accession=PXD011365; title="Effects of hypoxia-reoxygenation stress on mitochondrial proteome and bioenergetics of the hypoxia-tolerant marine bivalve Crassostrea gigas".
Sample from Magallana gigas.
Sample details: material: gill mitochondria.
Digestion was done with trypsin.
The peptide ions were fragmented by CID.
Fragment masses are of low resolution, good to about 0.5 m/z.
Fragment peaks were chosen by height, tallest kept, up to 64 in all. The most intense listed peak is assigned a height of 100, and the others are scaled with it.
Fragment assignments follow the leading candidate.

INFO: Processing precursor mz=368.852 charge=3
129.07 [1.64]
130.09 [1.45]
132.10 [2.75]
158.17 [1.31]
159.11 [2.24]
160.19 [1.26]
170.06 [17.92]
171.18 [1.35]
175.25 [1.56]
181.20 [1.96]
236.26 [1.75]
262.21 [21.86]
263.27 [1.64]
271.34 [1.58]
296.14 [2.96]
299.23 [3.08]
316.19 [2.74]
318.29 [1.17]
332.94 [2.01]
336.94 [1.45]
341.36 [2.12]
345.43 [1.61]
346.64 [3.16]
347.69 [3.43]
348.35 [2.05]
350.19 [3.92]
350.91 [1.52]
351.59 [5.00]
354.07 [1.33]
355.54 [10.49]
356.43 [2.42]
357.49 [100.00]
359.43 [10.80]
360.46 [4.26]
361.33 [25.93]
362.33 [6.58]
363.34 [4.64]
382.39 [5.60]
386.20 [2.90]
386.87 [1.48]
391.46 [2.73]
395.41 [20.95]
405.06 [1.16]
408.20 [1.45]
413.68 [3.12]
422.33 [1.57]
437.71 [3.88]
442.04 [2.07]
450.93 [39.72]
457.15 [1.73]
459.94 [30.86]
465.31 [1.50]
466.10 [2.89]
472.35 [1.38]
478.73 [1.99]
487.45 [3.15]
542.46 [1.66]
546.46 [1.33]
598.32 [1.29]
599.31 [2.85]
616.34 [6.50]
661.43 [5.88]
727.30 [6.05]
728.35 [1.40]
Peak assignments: 262.21: y2 +SR, 361.33: y3 +V, 661.43: y6 +DGQ, 395.41: y7 2+ +K, 459.94: y8 2+ +E, 316.19: b2 +WE, 616.34: b5 +KDG, 450.93: y8-H2O 2+, 362.33: y3 iso1
Possible sequences:
- WEKDGQVSR | very high
Modifications: none | Elemental formula: C47H73N15O16 | Monoisotopic mass: 1103.5360 Da | Measured neutral mass: 1103.534 Da